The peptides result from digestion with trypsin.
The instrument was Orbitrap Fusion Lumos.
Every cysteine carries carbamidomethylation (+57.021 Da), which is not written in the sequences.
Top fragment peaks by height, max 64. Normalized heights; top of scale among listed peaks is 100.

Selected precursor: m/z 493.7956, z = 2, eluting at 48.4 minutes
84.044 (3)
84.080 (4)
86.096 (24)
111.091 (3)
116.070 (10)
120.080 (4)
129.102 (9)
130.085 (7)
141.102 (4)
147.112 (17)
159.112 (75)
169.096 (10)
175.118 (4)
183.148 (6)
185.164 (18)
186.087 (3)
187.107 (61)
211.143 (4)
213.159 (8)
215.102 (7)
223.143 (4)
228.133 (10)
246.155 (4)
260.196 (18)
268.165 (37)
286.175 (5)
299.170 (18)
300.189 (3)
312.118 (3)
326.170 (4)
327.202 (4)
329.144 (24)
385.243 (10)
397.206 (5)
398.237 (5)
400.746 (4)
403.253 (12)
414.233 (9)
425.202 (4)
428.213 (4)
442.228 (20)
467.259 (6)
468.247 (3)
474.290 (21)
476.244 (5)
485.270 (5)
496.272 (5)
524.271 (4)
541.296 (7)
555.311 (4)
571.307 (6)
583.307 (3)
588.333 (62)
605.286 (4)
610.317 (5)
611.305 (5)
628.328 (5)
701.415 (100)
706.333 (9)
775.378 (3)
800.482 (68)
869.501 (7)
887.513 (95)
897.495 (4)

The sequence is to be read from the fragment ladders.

Precursor record: m/z 493.7956 | charge 2+ | neutral mass 985.577 Da.

y fragments, read from the C-terminus, starting with one water and one proton (19.018):
y1 147.112: +128.094 = K
y2 260.196: +113.084 = L/I
y3 403.253: +143.057 = E(+14.02)
y4 474.290: +71.037 = A
y5 588.333: +114.043 = N
y6 701.415: +113.082 = L/I
y7 800.482: +99.067 = V
y8 887.513: +87.031 = S
MH+ minus the last y ion: 99.07 = V

b-ion series, N-terminus onward, starting at 1.007 (a proton):
b2 187.107: +186.100 = possibly S + V (order not shown)
b3 286.175: +99.068 = V

Record: peptide VSVLNAE[Methyl]IK, matched; mass 985.581 Da, calculated. The ladders do not distinguish L from I.

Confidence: 0.90
Fragment ions: y1 (147.112), y2 (260.196), y3 (403.253), y4 (474.290), y5 (588.333), y6 (701.415), y7 (800.482), y7^2 (400.746), y8 (887.513), b2 (187.107), b3 (286.175), y1-H2O (129.102), y1-NH3 (130.085), y3-H2O (385.243), y5-NH3 (571.307), y8-H2O (869.501), b2-H2O (169.096), b3-H2O (268.165), b5-NH3 (496.272), a2 (159.112), int VL-CO (185.164), int NA (186.087), int VL (213.159), int AE[Methyl] (215.102), int LN (228.133), int LNA (299.170), int SVL (300.189), int VLN (327.202), int NAE[Methyl] (329.144), int VLNA (398.237), int SVLN (414.233), int LNAE[Methyl] (442.228), K-NH3 immonium (84.080), L/I immonium (86.096)